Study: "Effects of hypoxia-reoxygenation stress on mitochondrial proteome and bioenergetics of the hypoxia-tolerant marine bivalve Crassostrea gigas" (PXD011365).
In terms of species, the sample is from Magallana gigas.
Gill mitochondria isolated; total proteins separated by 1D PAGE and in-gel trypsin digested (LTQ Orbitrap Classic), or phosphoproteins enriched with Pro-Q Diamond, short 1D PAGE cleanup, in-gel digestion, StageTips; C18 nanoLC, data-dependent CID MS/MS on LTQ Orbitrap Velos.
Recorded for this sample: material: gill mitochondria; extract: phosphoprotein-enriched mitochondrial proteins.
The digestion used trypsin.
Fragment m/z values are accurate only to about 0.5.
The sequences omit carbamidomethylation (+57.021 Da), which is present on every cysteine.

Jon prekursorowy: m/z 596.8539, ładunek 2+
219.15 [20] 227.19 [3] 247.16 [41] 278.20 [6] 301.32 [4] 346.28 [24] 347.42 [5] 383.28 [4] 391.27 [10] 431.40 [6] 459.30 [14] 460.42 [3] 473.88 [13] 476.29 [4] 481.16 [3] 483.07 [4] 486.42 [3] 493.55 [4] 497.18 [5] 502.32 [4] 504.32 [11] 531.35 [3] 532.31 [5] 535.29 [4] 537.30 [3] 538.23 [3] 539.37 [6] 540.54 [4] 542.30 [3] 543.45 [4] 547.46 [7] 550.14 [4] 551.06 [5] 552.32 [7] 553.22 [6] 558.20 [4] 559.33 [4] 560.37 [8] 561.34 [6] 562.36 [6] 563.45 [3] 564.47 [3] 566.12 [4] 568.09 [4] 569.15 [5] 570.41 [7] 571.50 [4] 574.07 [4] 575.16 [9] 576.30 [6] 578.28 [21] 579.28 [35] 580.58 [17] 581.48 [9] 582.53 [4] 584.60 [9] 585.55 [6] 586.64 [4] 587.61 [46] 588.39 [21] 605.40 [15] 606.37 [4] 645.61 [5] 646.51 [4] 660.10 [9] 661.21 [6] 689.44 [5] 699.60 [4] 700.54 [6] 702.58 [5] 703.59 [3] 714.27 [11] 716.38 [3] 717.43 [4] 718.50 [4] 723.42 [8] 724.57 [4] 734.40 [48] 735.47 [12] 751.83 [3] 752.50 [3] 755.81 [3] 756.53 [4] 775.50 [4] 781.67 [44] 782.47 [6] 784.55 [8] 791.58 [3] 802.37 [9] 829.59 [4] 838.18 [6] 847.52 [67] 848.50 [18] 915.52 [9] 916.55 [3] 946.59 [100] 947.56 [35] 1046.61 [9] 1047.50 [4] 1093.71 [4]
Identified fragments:
| m/z | ion |
|---|---|
| 219.15 | a2 |
| 247.16 | b2 |
| 278.20 | y2 |
| 346.28 | b3 |
| 391.27 | y3 |
| 431.40 | a4 |
| 459.30 | b4 |
| 460.42 | b4 13C |
| 473.88 | y8^2 |
| 504.32 | y4 |
| 560.37 | a5 |
| 570.41 | b5-18 |
| 587.61 | precursor-18^2 |
| 605.40 | y5 |
| 606.37 | y5 13C |
| 689.44 | b6 |
| 716.38 | y6-18 |
| 717.43 | y6-17 |
| 734.40 | y6 |
| 735.47 | y6 13C |
| 784.55 | b7-18 |
| 802.37 | b7 |
| 829.59 | y7-18 |
| 847.52 | y7 |
| 848.50 | y7 13C |
| 915.52 | b8 |
| 916.55 | b8 13C |
| 946.59 | y8 |
| 947.56 | y8 13C |
| 1046.61 | b9 |
| 1047.50 | b9 13C |
| 1093.71 | y9 |
Assignment: VFVLETLLMK
How sure: near certain
Modified residues: none
Molecular formula: C57H97N11O14S
Share of listed intensity explained: 57%
Bond coverage: 9 of 9
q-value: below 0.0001
From protein: Galectin (lgals4, Q86G98)
Taxon: Magallana gigas
Precursor neutral mass: 1191.693 Da
Stretches of unproven order: none